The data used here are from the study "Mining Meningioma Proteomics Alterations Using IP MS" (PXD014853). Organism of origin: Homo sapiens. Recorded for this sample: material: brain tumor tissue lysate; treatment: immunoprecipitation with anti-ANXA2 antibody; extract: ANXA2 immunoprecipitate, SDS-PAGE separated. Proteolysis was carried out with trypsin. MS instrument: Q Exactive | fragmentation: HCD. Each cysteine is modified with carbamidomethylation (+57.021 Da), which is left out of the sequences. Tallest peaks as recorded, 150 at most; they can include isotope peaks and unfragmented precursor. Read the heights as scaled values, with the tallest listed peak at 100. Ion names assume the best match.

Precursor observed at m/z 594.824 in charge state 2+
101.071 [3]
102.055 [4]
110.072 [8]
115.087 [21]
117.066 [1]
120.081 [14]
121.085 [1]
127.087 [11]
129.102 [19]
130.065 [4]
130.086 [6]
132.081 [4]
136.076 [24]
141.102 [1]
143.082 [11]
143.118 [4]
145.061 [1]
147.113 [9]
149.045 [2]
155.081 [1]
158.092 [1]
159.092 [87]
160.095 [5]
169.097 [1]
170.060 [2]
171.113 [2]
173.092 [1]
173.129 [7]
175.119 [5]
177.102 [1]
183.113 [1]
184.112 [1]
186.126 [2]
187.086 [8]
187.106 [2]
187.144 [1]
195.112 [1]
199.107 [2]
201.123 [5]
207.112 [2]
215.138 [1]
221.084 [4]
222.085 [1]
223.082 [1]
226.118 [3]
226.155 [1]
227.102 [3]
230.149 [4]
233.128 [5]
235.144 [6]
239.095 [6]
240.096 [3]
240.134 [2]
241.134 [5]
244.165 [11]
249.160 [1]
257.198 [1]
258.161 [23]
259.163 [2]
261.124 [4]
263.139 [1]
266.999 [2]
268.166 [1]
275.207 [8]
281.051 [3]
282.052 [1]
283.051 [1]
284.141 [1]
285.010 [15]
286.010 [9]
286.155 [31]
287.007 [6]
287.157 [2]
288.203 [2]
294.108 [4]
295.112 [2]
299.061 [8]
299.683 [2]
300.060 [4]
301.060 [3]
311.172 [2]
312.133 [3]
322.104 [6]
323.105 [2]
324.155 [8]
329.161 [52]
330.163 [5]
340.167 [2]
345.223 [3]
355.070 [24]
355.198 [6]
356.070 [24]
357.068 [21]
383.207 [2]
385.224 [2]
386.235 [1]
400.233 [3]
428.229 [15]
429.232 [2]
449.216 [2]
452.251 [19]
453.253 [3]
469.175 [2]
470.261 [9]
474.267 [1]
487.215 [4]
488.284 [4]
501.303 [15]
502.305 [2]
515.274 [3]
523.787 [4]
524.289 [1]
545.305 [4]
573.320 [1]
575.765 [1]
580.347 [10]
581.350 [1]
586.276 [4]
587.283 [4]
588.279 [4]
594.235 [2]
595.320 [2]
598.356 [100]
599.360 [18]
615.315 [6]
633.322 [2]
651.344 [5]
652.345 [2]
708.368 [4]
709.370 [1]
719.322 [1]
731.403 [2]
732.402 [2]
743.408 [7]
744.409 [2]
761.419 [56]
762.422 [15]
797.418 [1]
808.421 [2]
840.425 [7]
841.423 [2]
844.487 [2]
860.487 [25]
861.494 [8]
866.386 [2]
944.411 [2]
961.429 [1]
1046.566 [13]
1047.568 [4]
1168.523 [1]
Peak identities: y1 (147.11) | y2 (275.21) | y4 (501.30) | y5 (598.36) | y5^2+ (299.68) | y6 (761.42) | y7 (860.49) | y8 (1046.57) | y8^2+ (523.79) | b1 (143.08) | b2 (329.16) | b3 (428.23) | y1-H2O (129.10) | y1-NH3 (130.09) | y2-H2O (257.20) | y3-H2O (386.24) | y5-H2O (580.35) | y6-H2O (743.41) | y8-NH3^2+ (515.27) | a1 (115.09) | a3 (400.23) | internal PP (195.11) | internal PE-CO (199.11) | internal PE (227.10) | internal YP-CO (233.13) | internal VY-CO (235.14) | internal WV-CO (258.16) | internal YP (261.12) | internal VY (263.14) | internal WV (286.16) | internal PPE (324.16) | internal PEK (355.20) | internal WVY (449.22) | internal PPEK (452.25) | internal YPPE (487.22) | Imm-E (102.06) | Imm-Y (136.08) | Imm-W (159.09) | Imm-W isotope (160.10) | internal WV-CO isotope (259.16) | internal WV isotope (287.16) | b2 isotope (330.16) | b3 isotope (429.23) | internal PPEK isotope (453.25) | y4 isotope (502.31) | y8^2+ isotope (524.29) | y5-H2O isotope (581.35) | y5 isotope (599.36) | y6-H2O isotope (744.41) | y6 isotope (762.42) | y7 isotope (861.49) | y8 isotope (1047.57)
Candidates, best first: {"(+43.01)-VWVYPPEKK": 0.85, "anything else": 0.15}
Calculated monoisotopic mass: 1187.6339 Da | Explained intensity: 64% | Backbone bonds with an ion: 7 of 8 | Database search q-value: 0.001 | Source protein: Hemopexin (HPX, P02790) | Protein positions: 116-124 | Taxon: Homo sapiens | Observed mass: 1187.633 Da | Residues the ladder does not order: P6-E7